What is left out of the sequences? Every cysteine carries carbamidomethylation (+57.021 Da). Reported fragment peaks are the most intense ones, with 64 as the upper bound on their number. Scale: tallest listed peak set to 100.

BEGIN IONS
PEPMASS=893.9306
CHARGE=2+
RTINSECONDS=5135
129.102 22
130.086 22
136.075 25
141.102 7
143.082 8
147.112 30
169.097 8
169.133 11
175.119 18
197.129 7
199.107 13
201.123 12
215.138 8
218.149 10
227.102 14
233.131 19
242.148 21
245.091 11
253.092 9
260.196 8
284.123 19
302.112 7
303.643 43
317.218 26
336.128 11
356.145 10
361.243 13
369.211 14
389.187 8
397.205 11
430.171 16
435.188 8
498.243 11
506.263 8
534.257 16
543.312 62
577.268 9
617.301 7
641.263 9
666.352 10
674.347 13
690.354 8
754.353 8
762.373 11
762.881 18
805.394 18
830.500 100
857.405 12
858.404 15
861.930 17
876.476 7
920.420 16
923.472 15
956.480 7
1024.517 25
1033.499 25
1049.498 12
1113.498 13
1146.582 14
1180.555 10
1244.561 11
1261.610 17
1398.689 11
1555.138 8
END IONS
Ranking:
1. AAVM[+15.9949]HDILDMMPEGIK | confident
Modified residues: oxidation on M4; Elemental formula: C76H127N19O24S3; Theoretical neutral mass: 1785.8463 Da; Precursor mass error: +0.2 ppm; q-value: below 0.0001; Precursor neutral mass: 1785.847 Da
Peak assignments: 147.11: y1, 260.20: y2, 317.22: y3, 543.31: y5, 674.35: y6, 805.39: y7, 920.42: y8, 1033.50: y9, 1146.58: y10, 1261.61: y11, 1398.69: y12, 858.40: y15^2, 143.08: b2, 242.15: b3, 389.19: b4, 641.26: b6, 754.35: b7, 1113.50: b10, 1244.56: b11, 129.10: y1-18, 130.09: y1-17, 577.27: b6-64, 690.35: b7-64, 1049.50: b10-64, 861.93: precursor-64^2, 284.12: internal PEG, 397.21: internal PEGI

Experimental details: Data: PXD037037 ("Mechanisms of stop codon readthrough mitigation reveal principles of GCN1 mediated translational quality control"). Species listed for the study: Caenorhabditis elegans and Homo sapiens. Proteolysis: trypsin. Spectra were recorded on Q Exactive HF using HCD fragmentation.